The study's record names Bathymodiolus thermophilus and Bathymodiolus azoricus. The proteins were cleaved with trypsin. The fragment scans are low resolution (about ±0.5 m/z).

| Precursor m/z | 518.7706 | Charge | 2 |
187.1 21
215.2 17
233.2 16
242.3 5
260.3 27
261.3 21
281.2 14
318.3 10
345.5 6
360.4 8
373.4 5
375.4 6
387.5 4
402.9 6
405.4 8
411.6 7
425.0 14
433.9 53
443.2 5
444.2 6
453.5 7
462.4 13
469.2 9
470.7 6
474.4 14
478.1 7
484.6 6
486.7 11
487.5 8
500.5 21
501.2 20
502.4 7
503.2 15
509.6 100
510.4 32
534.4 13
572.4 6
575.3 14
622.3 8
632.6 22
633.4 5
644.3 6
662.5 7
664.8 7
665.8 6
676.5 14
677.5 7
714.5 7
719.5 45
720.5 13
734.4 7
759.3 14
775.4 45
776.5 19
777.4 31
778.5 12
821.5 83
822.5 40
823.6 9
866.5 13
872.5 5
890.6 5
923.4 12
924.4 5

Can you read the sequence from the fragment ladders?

The precursor ion at m/z 518.7706 carries charge 2+, so its neutral mass is 1035.527 Da.

y series (read from the C-terminus; start 19.018, water plus a proton):
y2 260.3: +241.3 = a gap, perhaps K/Q + L/I
y3 375.4: +115.1 = D
y4 474.4: +99.0 = V
y5 575.3: +100.9 = T
y6 632.6: +57.3 = G
y7 719.5: +86.9 = S
y8 866.5: +147.0 = possibly F, or M(+15.99)
y9 923.4: +56.9 = G
Subtract the last y ion from the whole peptide (MH+): 113.1 = L/I

b ions: N-terminus first, starting mass one proton (1.007):
b? 318.3: +317.3 = a gap, perhaps M + W
b? 405.4: +87.1 = S
b? 662.5: +257.1 = a gap, perhaps A + W, or E + K/Q, or R + T
b? 777.4: +114.9 = D
b? 890.6: +113.2 = L/I
Step from the last b ion to MH+ less water: 127.9 = K/Q

That gives LG[gap 147.0]SGTVDL(K/Q); these steps do not settle the rest. Read L as L or I.

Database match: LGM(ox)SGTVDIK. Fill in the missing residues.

M(ox) accounts for the 147.0 gap (calc. 147.035).
Calculated mass 1035.527 Da; observed 1035.527 Da.

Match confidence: 99%
Peak annotations:
242.3 → y2-18
260.3 → y2
318.3 → b3
360.4 → y7^2
375.4 → y3
405.4 → b4
433.9 → y8^2
444.2 → b5-18
462.4 → y9^2 or b5
474.4 → y4
509.6 → precursor-18^2
575.3 → y5
632.6 → y6
633.4 → y6 13C
644.3 → b7-18
662.5 → b7
719.5 → y7
720.5 → y7 13C
759.3 → b8-18
777.4 → b8
778.5 → b8 13C
866.5 → y8
872.5 → b9-18
890.6 → b9
923.4 → y9
924.4 → y9 13C